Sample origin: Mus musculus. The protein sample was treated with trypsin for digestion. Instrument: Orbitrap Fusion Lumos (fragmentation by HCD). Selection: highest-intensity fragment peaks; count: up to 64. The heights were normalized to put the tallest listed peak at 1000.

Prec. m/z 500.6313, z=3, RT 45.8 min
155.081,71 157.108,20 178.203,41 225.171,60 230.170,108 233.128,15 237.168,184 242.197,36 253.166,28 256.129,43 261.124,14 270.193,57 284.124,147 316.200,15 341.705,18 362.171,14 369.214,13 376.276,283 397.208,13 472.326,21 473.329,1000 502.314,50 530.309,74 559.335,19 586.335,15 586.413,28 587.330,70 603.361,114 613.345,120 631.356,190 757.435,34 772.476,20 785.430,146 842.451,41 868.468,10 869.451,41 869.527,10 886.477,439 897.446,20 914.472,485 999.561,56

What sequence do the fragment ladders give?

Charge 3+ and m/z 500.6313 put the neutral mass of the precursor at 1498.872 Da.

y series, C-terminal residue first, counted from water plus a proton (19.018):
y1 376.276: +357.258 = K(+229.16)
y2 473.329: +97.053 = P
y3 586.413: +113.084 = L/I
y? 772.476: +186.063 = maybe W, or A + D, or E + G; order not shown
y? 869.527: +97.051 = P
From the final y ion to the whole peptide (MH+): 630.35 = a gap, left open

b ions, from the N-terminus, starting at a proton (1.007):
b2 270.193: +269.186 = maybe L/I + R; order not shown
b4 530.309: +260.116 = maybe L/I + M(+15.99), or P + Y; order not shown
b5 631.356: +101.047 = T
b7 785.430: +154.074 = maybe G + P; order not shown
b8 914.472: +129.042 = E
From the last b ion up to MH+ less water: 567.40 = a gap, left open

From b 785.430, y 772.476 and the neutral mass: 57.02 = G

These singly charged ions give only part of the sequence: <gap 269.186><gap 260.116>TPGELPK[+229.1629]. L stands for leucine or isoleucine, which have the same mass.

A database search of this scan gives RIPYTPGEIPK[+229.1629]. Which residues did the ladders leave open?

The gap of 269.186 is RI, calculated 269.185.
The gap of 260.116 is PY, calculated 260.116.
Calculated mass 1498.871 Da; observed 1498.872 Da.

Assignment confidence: firm, 99%
Labelled peaks: 376.276 y1 +K[+229.1629]; 473.329 y2 +P; 237.168 y2^2+; 586.413 y3 +I; 772.476 y5 +GE; 869.527 y6 +P; 270.193 b2 +RI; 530.309 b4 +PY; 631.356 b5 +T; 785.430 b7 +PG; 914.472 b8 +E; 253.166 b2-17; 613.345 b5-18; 897.446 b8-17; 242.197 a2; 502.314 a4; 603.361 a5; 757.435 a7; 886.477 a8; 155.081 internal PG; 233.128 internal PY-28; 256.129 internal TPG; 261.124 internal PY; 284.124 internal PGE; 362.171 internal PYT; 397.208 internal PGEI; 230.170 whole tag